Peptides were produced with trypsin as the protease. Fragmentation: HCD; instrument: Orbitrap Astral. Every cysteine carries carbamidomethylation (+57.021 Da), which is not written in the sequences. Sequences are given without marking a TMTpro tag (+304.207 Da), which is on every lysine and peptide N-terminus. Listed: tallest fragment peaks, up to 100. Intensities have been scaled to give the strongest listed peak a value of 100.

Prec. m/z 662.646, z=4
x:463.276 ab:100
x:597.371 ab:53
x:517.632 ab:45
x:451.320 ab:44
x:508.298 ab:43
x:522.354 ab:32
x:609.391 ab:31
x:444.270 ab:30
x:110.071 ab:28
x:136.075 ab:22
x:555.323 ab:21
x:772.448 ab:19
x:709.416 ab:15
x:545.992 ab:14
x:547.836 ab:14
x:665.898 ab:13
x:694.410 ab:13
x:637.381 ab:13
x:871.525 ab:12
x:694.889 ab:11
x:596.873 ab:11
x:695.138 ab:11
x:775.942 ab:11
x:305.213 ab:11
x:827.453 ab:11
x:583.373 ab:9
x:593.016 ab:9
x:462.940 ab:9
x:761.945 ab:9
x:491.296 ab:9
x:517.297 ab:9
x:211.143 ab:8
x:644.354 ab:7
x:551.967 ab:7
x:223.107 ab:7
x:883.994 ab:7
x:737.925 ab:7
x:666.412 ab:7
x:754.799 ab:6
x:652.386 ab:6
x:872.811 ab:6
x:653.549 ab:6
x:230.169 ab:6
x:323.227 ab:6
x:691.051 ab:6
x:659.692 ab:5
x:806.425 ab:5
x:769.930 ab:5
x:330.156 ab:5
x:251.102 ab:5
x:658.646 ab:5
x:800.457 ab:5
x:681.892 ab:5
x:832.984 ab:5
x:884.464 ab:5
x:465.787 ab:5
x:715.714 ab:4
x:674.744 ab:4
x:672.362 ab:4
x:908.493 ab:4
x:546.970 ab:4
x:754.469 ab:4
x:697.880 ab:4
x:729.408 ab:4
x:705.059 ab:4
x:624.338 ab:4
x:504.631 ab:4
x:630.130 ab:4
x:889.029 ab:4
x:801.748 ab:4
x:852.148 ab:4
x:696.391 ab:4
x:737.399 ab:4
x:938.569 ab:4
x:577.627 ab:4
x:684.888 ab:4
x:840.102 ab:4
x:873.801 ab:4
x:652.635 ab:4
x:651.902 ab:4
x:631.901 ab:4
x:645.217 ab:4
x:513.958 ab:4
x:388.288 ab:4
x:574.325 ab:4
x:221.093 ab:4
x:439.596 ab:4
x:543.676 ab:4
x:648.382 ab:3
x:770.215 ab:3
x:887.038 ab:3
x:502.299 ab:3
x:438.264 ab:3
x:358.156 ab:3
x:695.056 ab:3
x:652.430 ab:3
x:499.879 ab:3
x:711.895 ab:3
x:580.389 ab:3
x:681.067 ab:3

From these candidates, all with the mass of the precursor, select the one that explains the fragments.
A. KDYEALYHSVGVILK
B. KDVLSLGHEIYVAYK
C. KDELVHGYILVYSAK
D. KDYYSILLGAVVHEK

C - KDELVHGYILVYSAK.

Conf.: almost certain, 99%
Peak identities: {"imm H": 110.071, "imm Y": 136.075, "int. GY": 221.093, "int. YS-CO": 223.107, "int. YS": 251.102, "cleaved tag": 305.213, "b6+++": 444.270, "y1": 451.320, "b7+++": 463.276, "b3++": 491.296, "b8+++": 517.632, "y2": 522.354, "b4++": 547.836, "b9+++": 555.323, "b10+++": 593.016, "b5++": 597.371, "y3": 609.391, "b6++": 665.898, "b7++": 694.410, "b13+++": 709.416, "y4": 772.448, "b8++": 775.942, "y5": 871.525, "b10++": 889.029, "b11++": 938.569}